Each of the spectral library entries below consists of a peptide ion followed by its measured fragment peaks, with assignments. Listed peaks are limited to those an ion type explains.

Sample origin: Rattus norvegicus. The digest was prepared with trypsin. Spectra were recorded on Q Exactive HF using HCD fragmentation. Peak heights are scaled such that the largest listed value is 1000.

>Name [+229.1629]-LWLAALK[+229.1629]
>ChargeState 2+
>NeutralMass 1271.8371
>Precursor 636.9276
ProductMz | Intensity | ion
:--- | :--- | :---
159.092 | 122 | imm. W
230.171 | 1000 | tag ion
315.260 | 352 | a(1)
343.255 | 826 | b(1)
376.276 | 822 | y(1)
489.362 | 302 | y(2)
501.342 | 88 | a(2)
529.335 | 461 | b(2)
560.401 | 314 | y(3)
614.425 | 50 | a(3)
631.437 | 483 | y(4)
642.419 | 307 | b(3)
713.457 | 274 | b(4)
744.520 | 347 | y(5)
784.492 | 208 | b(5)
897.581 | 122 | b(6)
930.599 | 517 | y(6)
Reliability: 99%